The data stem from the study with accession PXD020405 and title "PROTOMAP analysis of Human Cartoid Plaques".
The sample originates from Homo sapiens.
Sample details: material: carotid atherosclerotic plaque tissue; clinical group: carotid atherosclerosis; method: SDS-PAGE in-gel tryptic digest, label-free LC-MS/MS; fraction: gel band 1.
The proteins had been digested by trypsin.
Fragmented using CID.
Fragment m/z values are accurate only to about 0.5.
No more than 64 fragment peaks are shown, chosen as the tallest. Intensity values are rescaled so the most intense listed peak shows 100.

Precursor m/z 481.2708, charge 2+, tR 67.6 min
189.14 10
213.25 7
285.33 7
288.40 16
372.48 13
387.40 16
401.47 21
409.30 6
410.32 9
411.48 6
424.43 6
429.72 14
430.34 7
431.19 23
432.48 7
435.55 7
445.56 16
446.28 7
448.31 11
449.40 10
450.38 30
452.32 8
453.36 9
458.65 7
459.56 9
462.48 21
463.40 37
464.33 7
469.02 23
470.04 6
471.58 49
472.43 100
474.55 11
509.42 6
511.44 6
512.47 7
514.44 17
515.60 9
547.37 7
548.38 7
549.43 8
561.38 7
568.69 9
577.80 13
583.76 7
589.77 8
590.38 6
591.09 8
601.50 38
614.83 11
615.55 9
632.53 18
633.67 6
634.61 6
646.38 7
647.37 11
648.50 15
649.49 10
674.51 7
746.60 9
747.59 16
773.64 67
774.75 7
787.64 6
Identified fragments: 288.40 y2 +LR; 401.47 y3 +L; 514.44 y4 +L; 601.50 y5 +S; 773.64 y6 +D(cam); 387.40 y6(2+); 189.14 b2 +TS; 448.31 b4 +D(cam)S; 561.38 b5 +L; 674.51 b6 +L; 787.64 b7 +L; 430.34 b4-H2O; 472.43 precursor-H2O(2+); 774.75 y6+i
Interpretation: TSD(cam)SLLLR
Reliability: 90%
Other candidates: none
Mods: carbamidomethylation on D3
Formula: C40H72N12O15
Calculated mass: 960.5240 Da
Error: +3.2 ppm
Intensity explained: 36%
Bond coverage: 6 of 7
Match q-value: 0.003
From protein: Tenascin-X (TNXB, P22105)
Protein's organism: Homo sapiens